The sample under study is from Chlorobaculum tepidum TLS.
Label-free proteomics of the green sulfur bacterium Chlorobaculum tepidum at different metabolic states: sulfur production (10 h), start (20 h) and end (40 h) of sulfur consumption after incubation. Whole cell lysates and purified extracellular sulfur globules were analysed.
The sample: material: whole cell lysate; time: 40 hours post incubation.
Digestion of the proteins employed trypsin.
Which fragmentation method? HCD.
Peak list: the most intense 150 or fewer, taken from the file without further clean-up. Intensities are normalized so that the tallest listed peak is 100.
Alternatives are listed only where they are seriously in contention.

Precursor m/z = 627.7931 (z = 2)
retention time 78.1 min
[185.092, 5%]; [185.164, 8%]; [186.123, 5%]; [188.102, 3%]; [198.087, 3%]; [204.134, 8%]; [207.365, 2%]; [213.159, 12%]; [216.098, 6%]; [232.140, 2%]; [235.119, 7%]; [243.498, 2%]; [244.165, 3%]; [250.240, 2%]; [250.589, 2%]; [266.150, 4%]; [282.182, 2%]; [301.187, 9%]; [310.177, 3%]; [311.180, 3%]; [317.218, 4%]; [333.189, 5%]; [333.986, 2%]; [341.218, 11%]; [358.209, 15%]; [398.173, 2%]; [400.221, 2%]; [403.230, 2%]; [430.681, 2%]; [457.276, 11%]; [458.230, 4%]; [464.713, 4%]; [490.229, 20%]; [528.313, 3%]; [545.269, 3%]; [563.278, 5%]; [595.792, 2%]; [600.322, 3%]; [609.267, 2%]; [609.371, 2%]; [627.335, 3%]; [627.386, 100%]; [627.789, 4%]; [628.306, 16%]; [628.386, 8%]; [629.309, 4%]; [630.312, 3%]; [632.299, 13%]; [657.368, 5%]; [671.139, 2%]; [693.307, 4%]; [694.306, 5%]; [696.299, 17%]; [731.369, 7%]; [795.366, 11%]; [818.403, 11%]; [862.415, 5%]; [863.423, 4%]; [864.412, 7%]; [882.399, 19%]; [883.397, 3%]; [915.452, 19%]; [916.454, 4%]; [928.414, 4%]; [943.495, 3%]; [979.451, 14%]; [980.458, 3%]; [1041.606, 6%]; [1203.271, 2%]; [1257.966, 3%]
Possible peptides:
1) AGFPSVSAM[+15.9949]ESR (90%)
Mods: oxidation on M9
Formula: C52H83N15O19S
Monoisotopic mass: 1253.5710 Da
Explained intensity: 31%
Bond coverage: 5 of 11
Protein match: Peptidyl-prolyl cis-trans isomerase SurA (surA, Q8KAA2)
Position in protein: 108-119
Organism: Chlorobaculum tepidum
Observed mass: 1253.572 Da
Peak identities: y(9)-CH4SO²⁺ = 458.23 | y(9)²⁺ = 490.23 | y(5)-CH4SO = 545.27 | p-CH4SO²⁺ = 595.79 | y(5) = 609.27 | p²⁺ = 627.79 | y(6)-CH4SO = 632.30 | y(6) = 696.30 | y(7)-CH4SO = 731.37 | y(7) = 795.37 | y(8)-CH4SO = 818.40 | y(8) = 882.40 | y(8) iso1 = 883.40 | y(9)-CH4SO = 915.45 | y(9)-CH4SO iso1 = 916.45 | y(9) = 979.45 | y(9) iso1 = 980.46